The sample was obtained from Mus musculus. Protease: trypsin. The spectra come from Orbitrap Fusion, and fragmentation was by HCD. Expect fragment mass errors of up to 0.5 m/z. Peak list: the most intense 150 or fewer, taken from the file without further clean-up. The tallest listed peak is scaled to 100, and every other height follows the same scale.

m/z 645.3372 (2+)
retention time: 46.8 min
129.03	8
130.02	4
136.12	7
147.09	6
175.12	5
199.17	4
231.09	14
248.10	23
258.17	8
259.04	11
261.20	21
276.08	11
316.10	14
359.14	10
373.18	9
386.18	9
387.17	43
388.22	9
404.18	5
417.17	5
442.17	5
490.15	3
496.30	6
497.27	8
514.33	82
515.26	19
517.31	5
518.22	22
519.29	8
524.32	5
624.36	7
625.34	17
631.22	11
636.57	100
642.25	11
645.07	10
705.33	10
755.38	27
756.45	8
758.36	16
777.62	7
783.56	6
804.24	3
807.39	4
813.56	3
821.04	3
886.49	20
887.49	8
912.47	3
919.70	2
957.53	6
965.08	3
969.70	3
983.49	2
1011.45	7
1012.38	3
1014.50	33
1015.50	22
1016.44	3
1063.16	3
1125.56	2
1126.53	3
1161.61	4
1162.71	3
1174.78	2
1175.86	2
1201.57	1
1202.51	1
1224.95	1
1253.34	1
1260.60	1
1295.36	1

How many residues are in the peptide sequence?
The peptide is 12 residues long.

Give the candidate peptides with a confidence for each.
QFGAMLQPGVNK (0.99)

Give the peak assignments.
129.03 (y1-H2O) | 147.09 (y1) | 248.10 (a2) | 258.17 (b2-H2O) | 259.04 (b2-NH3) | 261.20 (y2) | 276.08 (b2) | 316.10 (b3-NH3) | 386.18 (b4-H2O) | 387.17 (b4-NH3) | 388.22 (b4-NH3 M+1) | 404.18 (b4) | 417.17 (y4) | 496.30 (y5-H2O) | 497.27 (y5-NH3) | 514.33 (y5) | 515.26 (y5 M+1) | 517.31 (b5-H2O) | 518.22 (b5-NH3) | 519.29 (b5-NH3 M+1) | 624.36 (y6-H2O) | 625.34 (y6-NH3) | 631.22 (b6-NH3) | 636.57 (p-H2O 2+) | 642.25 (y6) | 755.38 (y7) | 756.45 (y7 M+1) | 758.36 (b7-H2O) | 886.49 (y8) | 887.49 (y8 M+1) | 912.47 (b9-H2O) | 957.53 (y9) | 1011.45 (b10-H2O) | 1014.50 (y10) | 1015.50 (y10 M+1) | 1125.56 (b11-H2O) | 1126.53 (b11-NH3) | 1161.61 (y11) | 1162.71 (y11 M+1)

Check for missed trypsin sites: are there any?
Zero.

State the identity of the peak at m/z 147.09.
At m/z 147.09: y1, corresponding to the last residue (K), charge 1+.